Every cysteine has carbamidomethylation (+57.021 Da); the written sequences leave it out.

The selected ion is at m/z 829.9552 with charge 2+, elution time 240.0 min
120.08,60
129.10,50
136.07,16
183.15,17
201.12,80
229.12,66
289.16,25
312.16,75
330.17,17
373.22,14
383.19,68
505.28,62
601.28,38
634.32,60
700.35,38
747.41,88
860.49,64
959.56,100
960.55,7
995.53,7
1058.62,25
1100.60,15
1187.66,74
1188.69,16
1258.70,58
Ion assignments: 959.56 -> y8, 747.41 -> y6, 201.12 -> a2, 312.16 -> b3-H2O, 1187.66 -> y10, 383.19 -> b4-H2O, 229.12 -> b2, 860.49 -> y7, 505.28 -> y4, 634.32 -> y5, 1258.70 -> y11, 129.10 -> y1-H2O, 601.28 -> b6, 700.35 -> b7, 1058.62 -> y9, 330.17 -> b3
Call: DLTAAEVVLLEMQVK
Confidence: 0.99
Alternative assignments: none found
Elemental formula: C73H127N17O24S; Calculated monoisotopic mass: 1657.8961 Da; Matched intensity: 85%; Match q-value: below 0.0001; Measured neutral mass: 1657.896 Da; Order not fixed by the main ion series: D1-L2, M12-K15

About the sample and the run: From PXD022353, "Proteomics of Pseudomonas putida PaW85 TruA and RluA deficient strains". Taxonomy: Pseudomonas putida KT2440. Sample details: strain: PaW85 (KT2440 isogenic); material: whole cells; genotype: truA deletion; medium: M9 glucose + casamino acids; time: mid-log phase. The sample was digested using trypsin. The mass spectrometer was LTQ Orbitrap XL.